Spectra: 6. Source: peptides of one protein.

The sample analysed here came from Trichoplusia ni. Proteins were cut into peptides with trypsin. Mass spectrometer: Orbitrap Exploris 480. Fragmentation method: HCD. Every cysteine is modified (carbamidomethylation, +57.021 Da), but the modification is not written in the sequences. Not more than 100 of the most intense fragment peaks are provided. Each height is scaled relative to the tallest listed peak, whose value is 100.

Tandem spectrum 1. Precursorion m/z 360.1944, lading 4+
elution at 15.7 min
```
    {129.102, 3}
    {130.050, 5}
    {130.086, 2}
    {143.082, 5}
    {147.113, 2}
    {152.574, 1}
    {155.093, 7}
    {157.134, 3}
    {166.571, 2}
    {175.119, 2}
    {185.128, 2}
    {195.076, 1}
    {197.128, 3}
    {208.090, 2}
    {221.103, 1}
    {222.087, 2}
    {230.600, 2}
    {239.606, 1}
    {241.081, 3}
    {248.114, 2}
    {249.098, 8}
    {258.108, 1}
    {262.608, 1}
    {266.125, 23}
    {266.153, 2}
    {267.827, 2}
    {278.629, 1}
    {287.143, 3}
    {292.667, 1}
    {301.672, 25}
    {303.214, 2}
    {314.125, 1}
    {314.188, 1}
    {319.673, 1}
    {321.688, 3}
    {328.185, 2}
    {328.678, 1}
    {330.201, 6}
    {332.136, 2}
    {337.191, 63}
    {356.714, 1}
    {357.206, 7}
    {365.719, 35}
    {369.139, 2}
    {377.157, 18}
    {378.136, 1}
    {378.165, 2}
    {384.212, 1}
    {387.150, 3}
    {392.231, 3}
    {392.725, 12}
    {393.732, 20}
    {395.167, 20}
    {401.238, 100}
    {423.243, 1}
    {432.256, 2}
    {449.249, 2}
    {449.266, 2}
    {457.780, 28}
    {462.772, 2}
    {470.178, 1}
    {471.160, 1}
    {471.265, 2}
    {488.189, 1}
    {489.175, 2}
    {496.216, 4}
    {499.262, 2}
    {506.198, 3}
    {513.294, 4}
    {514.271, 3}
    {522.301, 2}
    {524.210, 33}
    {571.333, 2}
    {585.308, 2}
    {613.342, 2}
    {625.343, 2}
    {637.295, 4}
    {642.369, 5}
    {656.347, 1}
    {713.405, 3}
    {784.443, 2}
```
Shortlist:
  HQEELAAARERK, probability 0.99
Assignments: 129.10 (y_1-H2O) | 130.09 (y_1-NH3) | 143.08 (int AA) | 147.11 (y_1) | 157.13 (int LA-CO) | 185.13 (int LA) | 248.11 (b_2-H2O) | 249.10 (b_2-NH3) | 258.11 (int QE) | 262.61 (b_4^2+) | 266.13 (b_2) | 267.83 (y_7^3+) | 303.21 (y_2) | 321.69 (y_5-NH3^2+) | 330.20 (y_5^2+) | 356.71 (y_6-H2O^2+) | 357.21 (y_6-NH3^2+) | 365.72 (y_6^2+) | 369.14 (int QEE-H2O) | 377.16 (b_3-H2O) | 378.14 (b_3-NH3) | 387.15 (int QEE) | 392.23 (y_7-H2O^2+) | 392.73 (y_7-NH3^2+) | 395.17 (b_3) | 401.24 (y_7^2+) | 432.26 (y_3) | 449.27 (y_8-NH3^2+) | 457.78 (y_8^2+) | 496.22 (a_4) | 506.20 (b_4-H2O) | 513.29 (y_9-H2O^2+) | 522.30 (y_9^2+) | 524.21 (b_4) | 571.33 (y_4-NH3) | 637.30 (b_5) | 642.37 (y_5-NH3) | 713.41 (y_6-NH3) | 784.44 (y_7-NH3)

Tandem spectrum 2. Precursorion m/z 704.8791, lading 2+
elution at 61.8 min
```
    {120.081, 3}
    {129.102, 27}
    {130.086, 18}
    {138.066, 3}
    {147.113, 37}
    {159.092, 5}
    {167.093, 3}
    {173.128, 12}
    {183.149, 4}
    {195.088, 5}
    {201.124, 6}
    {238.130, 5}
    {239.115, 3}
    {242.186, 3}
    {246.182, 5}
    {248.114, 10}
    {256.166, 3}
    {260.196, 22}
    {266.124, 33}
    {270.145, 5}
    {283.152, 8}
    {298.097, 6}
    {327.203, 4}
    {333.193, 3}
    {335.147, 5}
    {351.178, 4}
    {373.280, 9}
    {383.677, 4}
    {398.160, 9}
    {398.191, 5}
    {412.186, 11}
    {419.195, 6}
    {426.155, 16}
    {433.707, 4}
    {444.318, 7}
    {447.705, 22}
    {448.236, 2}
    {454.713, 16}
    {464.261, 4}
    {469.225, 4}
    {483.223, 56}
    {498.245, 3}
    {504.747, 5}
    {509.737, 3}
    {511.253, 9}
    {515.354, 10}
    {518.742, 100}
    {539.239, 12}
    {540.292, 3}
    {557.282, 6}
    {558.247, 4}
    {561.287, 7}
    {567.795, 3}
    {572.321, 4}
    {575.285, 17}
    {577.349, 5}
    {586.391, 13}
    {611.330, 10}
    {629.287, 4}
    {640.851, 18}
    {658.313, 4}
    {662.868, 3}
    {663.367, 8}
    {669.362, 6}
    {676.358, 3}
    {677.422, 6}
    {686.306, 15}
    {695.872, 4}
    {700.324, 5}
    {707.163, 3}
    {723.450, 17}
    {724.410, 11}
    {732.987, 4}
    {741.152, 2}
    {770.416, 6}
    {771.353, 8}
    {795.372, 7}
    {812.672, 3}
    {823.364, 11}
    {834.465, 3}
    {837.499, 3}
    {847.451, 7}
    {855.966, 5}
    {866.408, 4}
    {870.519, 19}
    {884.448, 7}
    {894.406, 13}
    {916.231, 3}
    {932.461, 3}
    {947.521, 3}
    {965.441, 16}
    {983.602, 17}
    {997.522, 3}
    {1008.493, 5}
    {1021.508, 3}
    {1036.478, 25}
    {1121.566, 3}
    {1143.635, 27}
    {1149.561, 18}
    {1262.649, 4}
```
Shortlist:
  AGHCLFHAAALLK, probability 0.99
Assignments: 120.08 (Imm-F) | 129.10 (y_1-H2O) | 130.09 (y_1-NH3) | 147.11 (y_1) | 167.09 (int GH-CO) | 195.09 (int GH) | 238.13 (a_3) | 242.19 (y_2-H2O) | 248.11 (b_3-H2O) | 256.17 (int AAL) | 260.20 (y_2) | 266.12 (b_3) | 298.10 (int HC) | 327.20 (int AAAL) | 351.18 (int HAAA) | 373.28 (y_3) | 398.16 (a_4) | 412.19 (b_7^2+) | 426.16 (b_4) | 444.32 (y_4) | 447.71 (b_8^2+) | 483.22 (b_9^2+) | 509.74 (b_10-H2O^2+) | 515.35 (y_5) | 518.74 (b_10^2+) | 539.24 (b_5) | 558.25 (int HCLF) | 572.32 (y_10^2+) | 575.29 (b_11^2+) | 586.39 (y_6) | 640.85 (y_11^2+) | 658.31 (a_6) | 669.36 (y_12^2+) | 686.31 (b_6) | 695.87 (parent-H2O^2+) | 723.45 (y_7) | 795.37 (a_7) | 823.36 (b_7) | 866.41 (a_8) | 870.52 (y_8) | 894.41 (b_8) | 965.44 (b_9) | 983.60 (y_9) | 1036.48 (b_10) | 1121.57 (a_11) | 1143.64 (y_10) | 1149.56 (b_11) | 1262.65 (b_12)

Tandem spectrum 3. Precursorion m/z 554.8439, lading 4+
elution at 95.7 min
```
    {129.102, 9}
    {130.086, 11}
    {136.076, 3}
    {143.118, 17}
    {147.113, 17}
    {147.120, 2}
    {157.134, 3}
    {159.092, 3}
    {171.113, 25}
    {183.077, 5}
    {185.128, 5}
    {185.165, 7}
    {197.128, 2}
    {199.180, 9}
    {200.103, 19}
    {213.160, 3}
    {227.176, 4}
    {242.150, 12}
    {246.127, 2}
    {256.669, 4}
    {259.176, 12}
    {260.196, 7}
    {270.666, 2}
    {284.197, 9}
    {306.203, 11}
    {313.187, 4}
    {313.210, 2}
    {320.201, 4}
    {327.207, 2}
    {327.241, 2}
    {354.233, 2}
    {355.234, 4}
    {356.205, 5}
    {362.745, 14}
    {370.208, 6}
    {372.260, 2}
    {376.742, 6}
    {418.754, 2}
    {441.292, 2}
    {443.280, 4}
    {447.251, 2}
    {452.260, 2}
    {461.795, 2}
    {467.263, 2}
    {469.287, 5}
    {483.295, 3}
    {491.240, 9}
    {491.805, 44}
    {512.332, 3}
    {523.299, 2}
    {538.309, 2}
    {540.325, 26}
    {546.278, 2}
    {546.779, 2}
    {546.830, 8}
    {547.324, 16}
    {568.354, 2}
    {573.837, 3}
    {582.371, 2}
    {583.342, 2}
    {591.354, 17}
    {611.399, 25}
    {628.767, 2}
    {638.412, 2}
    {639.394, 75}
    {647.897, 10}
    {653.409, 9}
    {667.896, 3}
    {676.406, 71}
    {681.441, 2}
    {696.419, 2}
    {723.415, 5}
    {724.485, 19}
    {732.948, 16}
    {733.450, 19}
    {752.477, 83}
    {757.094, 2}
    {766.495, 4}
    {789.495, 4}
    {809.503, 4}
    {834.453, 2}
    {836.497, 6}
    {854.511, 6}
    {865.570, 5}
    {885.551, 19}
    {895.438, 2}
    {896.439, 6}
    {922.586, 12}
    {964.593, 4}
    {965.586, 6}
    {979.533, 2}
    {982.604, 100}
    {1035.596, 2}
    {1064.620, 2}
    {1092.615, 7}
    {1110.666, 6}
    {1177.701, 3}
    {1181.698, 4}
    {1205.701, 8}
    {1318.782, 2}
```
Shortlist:
  AQRLAVLLGLAQPPTRASLLK, probability 0.99
Assignments: 129.10 (y_1-H2O) | 130.09 (y_1-NH3) | 143.12 (int AV-CO) | 147.11 (y_1) | 157.13 (int LA-CO) | 171.11 (int AV) | 183.08 (b_2-NH3) | 185.13 (int LA) | 185.17 (int VL-CO) | 199.18 (int LL-CO) | 200.10 (b_2) | 213.16 (int VL) | 227.18 (int LL) | 242.15 (int GLA) | 260.20 (y_2) | 270.67 (b_5^2+) | 284.20 (int LAV) | 313.19 (int LAQ) | 320.20 (b_6^2+) | 355.23 (int LGLA) | 356.21 (b_3) | 370.21 (int GLAQ) | 376.74 (b_7^2+) | 441.29 (a_4) | 443.28 (y_8^2+) | 452.26 (b_4-NH3) | 461.80 (b_9^2+) | 469.29 (b_4) | 483.30 (y_9-NH3^2+) | 491.81 (y_9^2+) | 512.33 (a_5) | 523.30 (b_5-NH3) | 540.33 (b_5) | 546.83 (y_10-H2O^2+) | 547.32 (y_10-NH3^2+) | 591.35 (y_11^2+) | 611.40 (a_6) | 639.39 (b_6) | 647.90 (y_12^2+) | 667.90 (y_13-NH3^2+) | 676.41 (y_13^2+) | 724.49 (a_7) | 732.95 (y_14^2+) | 733.45 (y_14^2+ isotope) | 752.48 (b_7) | 789.50 (y_15^2+) | 865.57 (b_8) | 885.55 (y_8) | 922.59 (b_9) | 964.59 (y_9-H2O) | 965.59 (y_9-NH3) | 982.60 (y_9) | 1110.67 (y_10) | 1181.70 (y_11)

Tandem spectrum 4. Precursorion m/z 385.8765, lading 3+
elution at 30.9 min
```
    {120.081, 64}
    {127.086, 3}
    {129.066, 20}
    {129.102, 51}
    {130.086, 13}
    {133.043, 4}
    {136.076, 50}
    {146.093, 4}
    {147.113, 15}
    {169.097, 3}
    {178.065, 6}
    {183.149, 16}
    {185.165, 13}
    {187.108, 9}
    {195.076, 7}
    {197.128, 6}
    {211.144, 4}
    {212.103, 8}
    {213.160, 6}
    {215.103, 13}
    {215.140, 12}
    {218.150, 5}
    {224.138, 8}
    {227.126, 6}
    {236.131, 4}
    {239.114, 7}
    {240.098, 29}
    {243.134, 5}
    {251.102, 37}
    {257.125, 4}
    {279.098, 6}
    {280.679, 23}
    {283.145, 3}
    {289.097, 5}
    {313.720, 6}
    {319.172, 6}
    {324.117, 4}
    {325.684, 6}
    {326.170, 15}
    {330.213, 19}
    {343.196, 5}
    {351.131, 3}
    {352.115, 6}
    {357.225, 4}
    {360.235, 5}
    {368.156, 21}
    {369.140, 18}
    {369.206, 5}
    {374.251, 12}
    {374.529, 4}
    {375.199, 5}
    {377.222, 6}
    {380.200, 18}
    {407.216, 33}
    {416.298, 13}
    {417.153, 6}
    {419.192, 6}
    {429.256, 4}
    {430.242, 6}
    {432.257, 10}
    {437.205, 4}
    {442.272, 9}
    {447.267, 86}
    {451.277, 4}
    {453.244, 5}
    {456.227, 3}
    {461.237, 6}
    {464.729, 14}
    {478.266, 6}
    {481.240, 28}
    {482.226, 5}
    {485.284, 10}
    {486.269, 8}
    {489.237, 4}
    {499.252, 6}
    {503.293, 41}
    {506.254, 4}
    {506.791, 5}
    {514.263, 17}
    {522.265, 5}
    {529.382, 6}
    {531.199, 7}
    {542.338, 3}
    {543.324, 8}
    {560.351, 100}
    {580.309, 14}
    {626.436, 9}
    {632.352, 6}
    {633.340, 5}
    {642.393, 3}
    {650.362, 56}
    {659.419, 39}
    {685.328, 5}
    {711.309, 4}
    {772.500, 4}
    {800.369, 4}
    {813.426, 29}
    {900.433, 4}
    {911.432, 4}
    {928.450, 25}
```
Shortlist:
  KVDYFERAK, probability 0.99
Assignments: 120.08 (Imm-F) | 129.10 (y_1-H2O) | 130.09 (y_1-NH3) | 136.08 (Imm-Y) | 147.11 (y_1) | 211.14 (b_2-NH3) | 218.15 (y_2) | 325.68 (y_5^2+) | 326.17 (b_3-NH3) | 343.20 (b_3) | 357.23 (y_3-NH3) | 374.25 (y_3) | 380.20 (parent-NH3^3+) | 407.22 (y_6^2+) | 464.73 (y_7^2+) | 485.28 (y_4-H2O) | 486.27 (y_4-NH3) | 489.24 (b_4-NH3) | 503.29 (y_4) | 514.26 (y_8^2+) | 632.35 (y_5-H2O) | 633.34 (y_5-NH3) | 650.36 (y_5) | 813.43 (y_6) | 911.43 (y_7-NH3) | 928.45 (y_7)

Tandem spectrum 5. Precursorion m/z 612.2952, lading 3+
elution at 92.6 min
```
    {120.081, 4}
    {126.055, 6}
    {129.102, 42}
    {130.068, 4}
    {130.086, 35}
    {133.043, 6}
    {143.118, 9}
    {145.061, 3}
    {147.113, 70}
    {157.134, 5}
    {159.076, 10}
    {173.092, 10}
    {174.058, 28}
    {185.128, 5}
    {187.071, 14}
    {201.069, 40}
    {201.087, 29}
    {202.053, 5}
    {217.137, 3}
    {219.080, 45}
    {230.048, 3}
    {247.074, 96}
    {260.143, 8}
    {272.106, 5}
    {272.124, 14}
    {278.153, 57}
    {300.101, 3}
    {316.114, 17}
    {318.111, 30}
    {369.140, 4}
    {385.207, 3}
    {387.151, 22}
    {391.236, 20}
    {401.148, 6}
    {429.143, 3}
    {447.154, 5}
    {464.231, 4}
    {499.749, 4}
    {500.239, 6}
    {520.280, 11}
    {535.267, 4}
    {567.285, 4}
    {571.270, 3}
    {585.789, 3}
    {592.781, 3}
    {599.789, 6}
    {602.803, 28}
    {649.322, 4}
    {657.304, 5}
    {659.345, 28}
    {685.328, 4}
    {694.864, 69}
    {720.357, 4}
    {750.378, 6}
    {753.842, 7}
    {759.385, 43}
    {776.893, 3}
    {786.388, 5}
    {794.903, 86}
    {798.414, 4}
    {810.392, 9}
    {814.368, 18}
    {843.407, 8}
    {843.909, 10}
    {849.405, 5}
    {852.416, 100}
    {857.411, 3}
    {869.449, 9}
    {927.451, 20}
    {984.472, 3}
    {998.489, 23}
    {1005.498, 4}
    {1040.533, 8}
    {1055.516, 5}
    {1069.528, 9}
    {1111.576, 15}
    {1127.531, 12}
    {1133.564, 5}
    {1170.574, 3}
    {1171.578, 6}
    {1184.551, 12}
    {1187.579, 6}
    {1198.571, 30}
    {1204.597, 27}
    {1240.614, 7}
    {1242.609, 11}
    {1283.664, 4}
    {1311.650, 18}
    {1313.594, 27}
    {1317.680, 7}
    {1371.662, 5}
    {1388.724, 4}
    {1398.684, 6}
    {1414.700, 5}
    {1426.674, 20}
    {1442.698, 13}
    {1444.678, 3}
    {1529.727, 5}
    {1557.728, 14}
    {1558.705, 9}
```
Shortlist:
  MDAEAIAQREAEELMK, probability 0.99
Assignments: 129.10 (y_1-H2O) | 130.09 (y_1-NH3) | 147.11 (y_1) | 157.13 (int AI-CO) | 159.08 (int DA-CO) | 173.09 (int AE-CO) | 185.13 (int AI) | 187.07 (int DA) | 201.09 (int AE) | 219.08 (a_2) | 247.07 (b_2) | 260.14 (y_2-H2O) | 272.12 (int AEA) | 278.15 (y_2) | 300.10 (b_3-H2O) | 316.11 (int DAE) | 318.11 (b_3) | 385.21 (int AEAI) | 387.15 (int DAEA) | 391.24 (y_3) | 429.14 (b_4-H2O) | 447.15 (b_4) | 520.28 (y_4) | 567.29 (y_9^2+) | 602.80 (y_10^2+) | 649.32 (y_5) | 659.35 (y_11^2+) | 694.86 (y_12^2+) | 720.36 (y_6) | 750.38 (y_13-H2O^2+) | 759.39 (y_13^2+) | 786.39 (y_14-NH3^2+) | 794.90 (y_14^2+) | 843.41 (y_15-H2O^2+) | 843.91 (y_15-NH3^2+) | 849.41 (y_7) | 852.42 (y_15^2+) | 1005.50 (y_8) | 1133.56 (y_9) | 1187.58 (y_10-NH3) | 1204.60 (y_10) | 1317.68 (y_11) | 1388.72 (y_12) | 1529.73 (a_14) | 1557.73 (b_14)

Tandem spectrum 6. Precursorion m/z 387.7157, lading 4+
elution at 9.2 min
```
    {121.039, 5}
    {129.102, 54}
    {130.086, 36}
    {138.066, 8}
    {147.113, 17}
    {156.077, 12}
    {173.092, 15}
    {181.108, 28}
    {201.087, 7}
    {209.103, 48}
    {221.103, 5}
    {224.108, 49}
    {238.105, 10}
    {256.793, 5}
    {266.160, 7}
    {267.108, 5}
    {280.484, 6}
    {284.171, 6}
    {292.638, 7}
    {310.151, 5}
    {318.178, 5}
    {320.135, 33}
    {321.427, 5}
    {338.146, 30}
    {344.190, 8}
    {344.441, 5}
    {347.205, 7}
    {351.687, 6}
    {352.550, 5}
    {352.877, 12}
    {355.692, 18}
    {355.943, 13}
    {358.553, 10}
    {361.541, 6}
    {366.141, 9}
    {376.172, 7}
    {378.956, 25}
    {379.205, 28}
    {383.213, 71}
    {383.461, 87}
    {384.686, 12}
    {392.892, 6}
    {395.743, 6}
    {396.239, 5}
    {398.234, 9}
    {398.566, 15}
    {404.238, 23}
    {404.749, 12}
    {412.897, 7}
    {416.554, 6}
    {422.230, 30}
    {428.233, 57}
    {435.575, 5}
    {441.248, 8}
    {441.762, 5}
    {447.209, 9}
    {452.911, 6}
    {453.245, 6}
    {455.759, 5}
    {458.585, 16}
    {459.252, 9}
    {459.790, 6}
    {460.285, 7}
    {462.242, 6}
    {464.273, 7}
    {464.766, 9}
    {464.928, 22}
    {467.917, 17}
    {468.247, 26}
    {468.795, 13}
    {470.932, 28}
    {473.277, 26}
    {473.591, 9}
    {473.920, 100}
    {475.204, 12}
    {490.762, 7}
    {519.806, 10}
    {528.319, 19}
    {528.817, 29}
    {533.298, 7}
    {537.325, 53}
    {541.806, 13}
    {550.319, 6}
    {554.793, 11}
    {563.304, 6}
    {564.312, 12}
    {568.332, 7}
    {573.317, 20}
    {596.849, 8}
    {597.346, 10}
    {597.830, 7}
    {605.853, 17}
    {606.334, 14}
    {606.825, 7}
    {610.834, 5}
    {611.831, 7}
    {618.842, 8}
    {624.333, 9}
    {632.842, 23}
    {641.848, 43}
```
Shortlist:
  HAEHHRVLQRHK, probability 0.99
Assignments: 129.10 (y_1-H2O) | 130.09 (y_1-NH3) | 147.11 (y_1) | 173.09 (int AE-CO) | 181.11 (a_2) | 201.09 (int AE) | 209.10 (b_2) | 238.11 (b_4^2+) | 256.79 (b_6^3+) | 266.16 (y_2-H2O) | 267.11 (int EH) | 284.17 (y_2) | 310.15 (a_3) | 320.14 (b_3-H2O) | 338.15 (b_3) | 358.55 (y_8^3+) | 376.17 (b_6-NH3^2+) | 383.21 (parent-H2O^4+) | 383.46 (parent-NH3^4+) | 384.69 (b_6^2+) | 404.24 (y_9^3+) | 422.23 (b_10^3+) | 447.21 (a_4) | 460.29 (y_7-NH3^2+) | 467.92 (b_11^3+) | 468.25 (b_11^3+ isotope) | 468.80 (y_7^2+) | 470.93 (y_11^3+) | 475.20 (b_4) | 490.76 (b_8^2+) | 528.82 (y_8-NH3^2+) | 537.33 (y_8^2+) | 550.32 (y_4-H2O) | 554.79 (b_9^2+) | 568.33 (y_4) | 597.35 (y_9-NH3^2+) | 605.85 (y_9^2+) | 624.33 (b_10-NH3^2+) | 632.84 (b_10^2+)

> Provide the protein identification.
Eukaryotic translation initiation factor 3 subunit A (LOC113502878, A0A7E5WI27).

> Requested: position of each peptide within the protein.
AGHCLFHAAALLK (288-300), AQRLAVLLGLAQPPTRASLLK (354-374), HAEHHRVLQRHK (566-577), MDAEAIAQREAEELMK (668-683), KVDYFERAK (698-706), HQEELAAARERK (844-855).

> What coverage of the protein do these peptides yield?
83 of its 1180 residues (7%).